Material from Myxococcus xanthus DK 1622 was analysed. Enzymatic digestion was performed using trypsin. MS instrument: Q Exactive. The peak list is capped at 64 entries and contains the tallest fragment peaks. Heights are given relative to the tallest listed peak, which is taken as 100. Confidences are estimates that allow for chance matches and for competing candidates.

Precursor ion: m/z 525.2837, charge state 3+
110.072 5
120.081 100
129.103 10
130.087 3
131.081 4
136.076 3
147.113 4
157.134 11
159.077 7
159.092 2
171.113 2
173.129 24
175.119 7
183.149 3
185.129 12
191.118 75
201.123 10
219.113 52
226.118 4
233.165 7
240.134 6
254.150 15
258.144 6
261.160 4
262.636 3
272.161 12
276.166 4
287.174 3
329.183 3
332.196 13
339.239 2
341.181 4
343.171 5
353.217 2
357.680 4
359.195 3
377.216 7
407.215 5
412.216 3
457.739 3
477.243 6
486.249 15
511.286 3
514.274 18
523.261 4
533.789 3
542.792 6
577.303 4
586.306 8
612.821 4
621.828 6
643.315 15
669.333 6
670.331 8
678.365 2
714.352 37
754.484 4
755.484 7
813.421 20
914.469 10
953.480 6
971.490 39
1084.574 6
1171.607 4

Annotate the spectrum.
175.119: y1+; 276.166: y2+; 377.216: y3+; 514.274: y4+; 643.315: y5+; 714.352: y6+; 357.680: y6++; 813.421: y7+; 407.215: y7++; 914.469: y8+; 457.739: y8++; 971.490: y9+; 486.249: y9++; 1084.574: y10+; 542.792: y10++; 1171.607: y11+; 586.306: y11++; 621.828: y12++; 678.365: y13++; 219.113: b2+; 332.196: b3+; 953.480: y9-H2O+; 477.243: y9-H2O++; 533.789: y10-H2O++; 577.303: y11-H2O++; 612.821: y12-H2O++; 191.118: a2+; 131.081: internal AS-CO; 157.134: internal LA-CO; 159.077: internal AS; 171.113: internal LG; 173.129: internal SL-CO; 185.129: internal LA; 201.123: internal SL; 233.165: internal FL-CO; 240.134: internal SLG-H2O; 254.150: internal LAS-H2O; 258.144: internal SLG; 261.160: internal FL; 272.161: internal LAS; 329.183: internal ASLG; 359.195: internal SLGT; 110.072: imm H; 120.081: imm F

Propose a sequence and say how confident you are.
{"AFLASLGTVAEHTTR": "very high"}

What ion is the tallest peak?
The peak at m/z 120.081 belongs to imm F, i.e. the immonium ion of phenylalanine.